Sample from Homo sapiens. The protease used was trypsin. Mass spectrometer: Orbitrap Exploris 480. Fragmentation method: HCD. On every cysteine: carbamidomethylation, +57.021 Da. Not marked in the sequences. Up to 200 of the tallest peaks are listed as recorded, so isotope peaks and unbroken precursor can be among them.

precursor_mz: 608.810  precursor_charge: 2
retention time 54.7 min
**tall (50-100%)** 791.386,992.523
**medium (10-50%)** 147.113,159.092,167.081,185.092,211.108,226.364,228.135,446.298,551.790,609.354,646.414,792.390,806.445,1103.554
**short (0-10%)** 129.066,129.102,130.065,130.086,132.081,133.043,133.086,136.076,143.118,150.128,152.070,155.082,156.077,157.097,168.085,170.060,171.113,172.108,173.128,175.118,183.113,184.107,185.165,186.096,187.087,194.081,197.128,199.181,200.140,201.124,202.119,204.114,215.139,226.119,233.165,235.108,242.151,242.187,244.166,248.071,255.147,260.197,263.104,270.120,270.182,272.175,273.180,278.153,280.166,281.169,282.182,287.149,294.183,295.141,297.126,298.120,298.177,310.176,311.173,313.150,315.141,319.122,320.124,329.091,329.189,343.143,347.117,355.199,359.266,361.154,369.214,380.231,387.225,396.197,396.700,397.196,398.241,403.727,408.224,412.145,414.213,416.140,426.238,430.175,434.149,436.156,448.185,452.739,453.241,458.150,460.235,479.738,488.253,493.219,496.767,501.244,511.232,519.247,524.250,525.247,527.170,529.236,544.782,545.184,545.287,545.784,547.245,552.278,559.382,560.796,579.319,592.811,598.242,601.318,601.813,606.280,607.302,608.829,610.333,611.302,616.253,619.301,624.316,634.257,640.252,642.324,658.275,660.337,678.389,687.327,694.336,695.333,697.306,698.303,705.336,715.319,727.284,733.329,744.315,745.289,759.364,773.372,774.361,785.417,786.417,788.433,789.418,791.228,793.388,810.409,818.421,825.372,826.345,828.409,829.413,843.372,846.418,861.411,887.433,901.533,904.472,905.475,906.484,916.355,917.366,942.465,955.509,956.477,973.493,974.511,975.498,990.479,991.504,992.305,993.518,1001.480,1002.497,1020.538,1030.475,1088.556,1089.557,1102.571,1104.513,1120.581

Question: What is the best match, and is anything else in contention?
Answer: GAPSLPSFMGPR
Match confidence: very strong, 99%

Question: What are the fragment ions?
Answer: 129.066 -> b2; 175.118 -> y1; 226.119 -> b3; 255.147 -> y2-NH3; 272.175 -> y2; 273.180 -> y2 isotope; 295.141 -> b4-H2O; 313.150 -> b4; 396.197 -> y7++; 396.700 -> y7++ isotope; 398.241 -> a5; 408.224 -> b5-H2O; 426.238 -> b5; 452.739 -> y8++; 453.241 -> y8++ isotope; 460.235 -> y4; 544.782 -> y10++; 545.287 -> y10++ isotope; 545.784 -> y10++ 2nd isotope; 694.336 -> y6; 695.333 -> y6 isotope; 773.372 -> y7-H2O; 774.361 -> y7-NH3; 791.386 -> y7; 792.390 -> y7 isotope; 793.388 -> y7 2nd isotope; 904.472 -> y8; 905.475 -> y8 isotope; 906.484 -> y8 2nd isotope; 973.493 -> y9-H2O; 991.504 -> y9; 1088.556 -> y10; 1089.557 -> y10 isotope